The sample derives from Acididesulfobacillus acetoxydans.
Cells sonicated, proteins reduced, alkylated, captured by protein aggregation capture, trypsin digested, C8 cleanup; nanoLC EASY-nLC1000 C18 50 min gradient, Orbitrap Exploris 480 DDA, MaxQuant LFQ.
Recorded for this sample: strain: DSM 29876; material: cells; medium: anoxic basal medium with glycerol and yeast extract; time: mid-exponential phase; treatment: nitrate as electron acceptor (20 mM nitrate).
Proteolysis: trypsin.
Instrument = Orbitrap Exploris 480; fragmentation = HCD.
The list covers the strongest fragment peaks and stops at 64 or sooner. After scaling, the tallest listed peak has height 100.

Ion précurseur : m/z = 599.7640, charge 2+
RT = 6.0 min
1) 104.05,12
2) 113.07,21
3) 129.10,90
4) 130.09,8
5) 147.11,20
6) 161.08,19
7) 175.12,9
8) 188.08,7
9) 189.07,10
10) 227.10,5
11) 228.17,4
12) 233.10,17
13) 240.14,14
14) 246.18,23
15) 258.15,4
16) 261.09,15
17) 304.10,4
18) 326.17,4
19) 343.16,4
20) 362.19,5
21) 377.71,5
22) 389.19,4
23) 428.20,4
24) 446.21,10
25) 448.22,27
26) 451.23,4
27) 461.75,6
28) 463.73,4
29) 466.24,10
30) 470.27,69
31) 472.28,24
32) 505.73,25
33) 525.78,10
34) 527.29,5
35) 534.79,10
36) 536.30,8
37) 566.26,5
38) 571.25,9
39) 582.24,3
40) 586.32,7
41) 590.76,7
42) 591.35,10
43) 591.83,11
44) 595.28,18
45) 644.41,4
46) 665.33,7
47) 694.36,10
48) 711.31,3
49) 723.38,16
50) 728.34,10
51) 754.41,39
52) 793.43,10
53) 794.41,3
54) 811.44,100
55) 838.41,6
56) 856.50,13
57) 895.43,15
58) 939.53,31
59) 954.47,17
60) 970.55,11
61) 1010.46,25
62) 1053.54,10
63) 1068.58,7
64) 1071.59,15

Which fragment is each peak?
175.12 is y1 | 466.24 is y3 | 595.28 is y4 | 723.38 is y5 | 362.19 is y5^2+ | 838.41 is y6 | 895.43 is y7 | 448.22 is y7^2+ | 1010.46 is y8 | 505.73 is y8^2+ | 571.25 is y9^2+ | 189.07 is b2 | 304.10 is b3 | 161.08 is a2 | 590.76 is prec-18^2+ | 104.05 is imm(M)

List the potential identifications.
GMDGDKEYQR (0.99)
Further peaks fit a co-eluting peptide: MEKGPANPEVK/2 at m/z 600.31, with 147.11 is y1 | 246.18 is y2 | 261.09 is b2 | 389.19 is b3 | 446.21 is b4 | 472.28 is y4 | 586.32 is y5 | 728.34 is b7 | 754.41 is y7 | 811.44 is y8 | 939.53 is y9 | 1068.58 is y10